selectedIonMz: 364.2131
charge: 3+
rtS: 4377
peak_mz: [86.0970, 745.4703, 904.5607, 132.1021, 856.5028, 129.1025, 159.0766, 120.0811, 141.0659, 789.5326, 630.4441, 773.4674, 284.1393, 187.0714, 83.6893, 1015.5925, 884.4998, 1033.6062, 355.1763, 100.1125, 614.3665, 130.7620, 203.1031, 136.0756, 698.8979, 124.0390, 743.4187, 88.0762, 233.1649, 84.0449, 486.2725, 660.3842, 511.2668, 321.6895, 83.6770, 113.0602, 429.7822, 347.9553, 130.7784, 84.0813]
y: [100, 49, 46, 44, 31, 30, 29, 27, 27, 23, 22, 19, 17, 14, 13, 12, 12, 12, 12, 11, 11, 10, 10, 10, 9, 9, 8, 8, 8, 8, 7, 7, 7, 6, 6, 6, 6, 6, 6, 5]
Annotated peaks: 132.1021 = y1, 789.5326 = y6, 904.5607 = y7, 1033.6062 = y8, 187.0714 = b2, 1015.5925 = y8-H2O, 159.0766 = a2, 84.0449 = immonium E-H2O, 84.0813 = immonium K-NH3, 86.0970 = immonium L/I, 120.0811 = immonium F
Peptide call: GEDLRKFIL
Estimated probability: 98%
PTMs: none
Formula: C50H83N13O14
Calculated monoisotopic mass: 1089.6182 Da
Bonds covered: 4 of 8
Protein match: Headcase protein homolog (HECA, Q9UBI9)
Protein positions: 377-385
Organism: Homo sapiens

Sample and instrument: organism=Homo sapiens. The peptides were not produced by a protease digestion step. The measurements were made on orbitrap.